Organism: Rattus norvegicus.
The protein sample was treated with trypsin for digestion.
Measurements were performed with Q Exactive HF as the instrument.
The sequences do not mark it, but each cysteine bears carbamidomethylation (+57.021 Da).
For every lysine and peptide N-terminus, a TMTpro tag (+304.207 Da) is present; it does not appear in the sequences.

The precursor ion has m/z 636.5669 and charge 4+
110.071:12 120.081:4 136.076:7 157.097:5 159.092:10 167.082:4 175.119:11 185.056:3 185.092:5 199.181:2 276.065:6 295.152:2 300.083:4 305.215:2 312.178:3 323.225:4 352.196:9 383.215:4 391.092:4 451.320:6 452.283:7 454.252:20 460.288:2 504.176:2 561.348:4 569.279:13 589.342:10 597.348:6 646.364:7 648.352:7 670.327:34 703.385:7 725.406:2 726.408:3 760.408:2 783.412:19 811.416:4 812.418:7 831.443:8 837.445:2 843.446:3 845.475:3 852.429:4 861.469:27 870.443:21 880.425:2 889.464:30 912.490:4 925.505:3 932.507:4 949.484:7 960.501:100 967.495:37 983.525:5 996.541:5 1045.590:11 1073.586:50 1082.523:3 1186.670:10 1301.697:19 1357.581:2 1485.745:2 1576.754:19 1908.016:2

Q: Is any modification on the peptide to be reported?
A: No modification to report.

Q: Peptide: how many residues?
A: The peptide is 20 residues long.

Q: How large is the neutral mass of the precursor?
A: That works out to 2542.238 Da: (m/z − 1.00728) × 4.

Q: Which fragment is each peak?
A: 110.071 -> imm. H; 120.081 -> imm. F; 157.097 -> internal PS-CO; 159.092 -> imm. W; 167.082 -> internal PS-H2O; 175.119 -> y1; 185.092 -> internal PS; 276.065 -> internal DC; 295.152 -> y2-NH3; 305.215 -> intact tag; 312.178 -> y2; 352.196 -> b4²⁺; 383.215 -> y3; 391.092 -> internal DCD; 452.283 -> b1; 454.252 -> y4; 504.176 -> internal IDCD; 561.348 -> a2; 569.279 -> y5; 589.342 -> b2; 646.364 -> b3; 670.327 -> y6; 703.385 -> b4; 783.412 -> y7; 852.429 -> y8-H2O; 861.469 -> a5; 870.443 -> y8; 889.464 -> b5; 932.507 -> a6; 949.484 -> y9-H2O; 960.501 -> b6; 967.495 -> y9; 1045.590 -> a7; 1073.586 -> b7; 1082.523 -> y10; 1186.670 -> b8; 1301.697 -> b9; 1357.581 -> y12; 1576.754 -> b11

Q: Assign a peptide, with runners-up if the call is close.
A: FHGGWALIDCDPSLTDAAHR
How sure: 99%
Looks chimeric with: VDEYLAWQHTALR (3+), giving 460.288 -> y4; 597.348 -> y5; 648.352 -> b3; 725.406 -> y6; 811.416 -> b4